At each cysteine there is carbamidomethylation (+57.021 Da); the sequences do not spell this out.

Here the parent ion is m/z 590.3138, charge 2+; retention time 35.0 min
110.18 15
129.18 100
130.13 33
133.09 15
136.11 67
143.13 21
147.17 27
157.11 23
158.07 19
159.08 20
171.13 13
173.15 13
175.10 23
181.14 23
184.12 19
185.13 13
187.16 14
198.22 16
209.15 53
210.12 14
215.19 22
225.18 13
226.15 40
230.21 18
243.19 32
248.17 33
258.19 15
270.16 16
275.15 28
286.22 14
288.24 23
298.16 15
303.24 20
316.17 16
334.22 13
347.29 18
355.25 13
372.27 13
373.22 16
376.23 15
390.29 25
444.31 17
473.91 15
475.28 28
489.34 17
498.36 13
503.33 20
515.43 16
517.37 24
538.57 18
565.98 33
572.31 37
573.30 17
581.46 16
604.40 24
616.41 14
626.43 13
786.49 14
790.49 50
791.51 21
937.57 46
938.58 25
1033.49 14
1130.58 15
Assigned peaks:
* 147.17 = y1 +K
* 248.17 = y2 +T
* 347.29 = y3 +V
* 475.28 = y5 +GA
* 604.40 = y6 +E
* 790.49 = y7 +W
* 937.57 = y8 +F
* 243.19 = b2 +NK
* 390.29 = b3 +F
* 1033.49 = b9
* 129.18 = y1-H2O
* 230.21 = y2-H2O
* 225.18 = b2-H2O
* 226.15 = b2-NH3
* 372.27 = b3-H2O
* 373.22 = b3-NH3
* 215.19 = a2
* 581.46 = prec-H2O(2+)
* 159.08 = imm(W)
* 791.51 = y7 13C
* 938.58 = y8 13C
First choice: NKFWEGAVTK, high, 99%
Modifications: none
Chemical formula: C55H82N14O15
Calculated monoisotopic mass: 1178.6084 Da
Mass error: +3.9 ppm
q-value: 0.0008
Observed mass: 1178.613 Da
Order not shown by the fragments: N1-K2, G6-A7

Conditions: The sample was taken from Trypanosoma brucei. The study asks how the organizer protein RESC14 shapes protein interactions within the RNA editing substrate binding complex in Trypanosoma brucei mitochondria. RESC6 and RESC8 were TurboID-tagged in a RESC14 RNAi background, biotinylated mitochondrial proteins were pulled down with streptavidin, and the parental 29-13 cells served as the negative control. Recorded for this sample: strain: procyclic form 29-13; material: mitochondrial extract; extract: streptavidin pulldown of biotinylated proteins; genotype: RESC8-TurboID, RESC14 RNAi. For digestion, trypsin was used. Instrument and fragmentation method: Orbitrap Fusion Lumos, HCD. MS2 resolution: low (0.5 m/z tolerance).